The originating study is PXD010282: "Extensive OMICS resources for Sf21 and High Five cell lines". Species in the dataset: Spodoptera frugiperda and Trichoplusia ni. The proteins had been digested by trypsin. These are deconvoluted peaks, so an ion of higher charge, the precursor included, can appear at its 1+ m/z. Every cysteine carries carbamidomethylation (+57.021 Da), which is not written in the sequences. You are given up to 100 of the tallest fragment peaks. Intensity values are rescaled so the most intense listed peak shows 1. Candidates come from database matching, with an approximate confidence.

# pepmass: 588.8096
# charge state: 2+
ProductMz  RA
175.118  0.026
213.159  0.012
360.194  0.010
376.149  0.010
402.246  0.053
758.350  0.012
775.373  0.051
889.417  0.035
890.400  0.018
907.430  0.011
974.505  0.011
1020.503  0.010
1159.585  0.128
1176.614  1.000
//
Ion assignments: 175.12: y1 +R, 402.25: y3 +NI, 907.43: y7, 1020.50: y8 +L, 775.37: b6, 889.42: b7 +N, 890.40: y7-NH3, 758.35: b6-NH3, 1176.61: precursor
Possible peptides: {"RLNEFDNIR": 0.99}
Chemical formula: C50H81N17O16 | Theoretical neutral mass: 1175.6047 Da | Precursor mass error: -0.1 ppm | Matched intensity: 88% | Taxon: Trichoplusia ni | Measured neutral mass: 1175.605 Da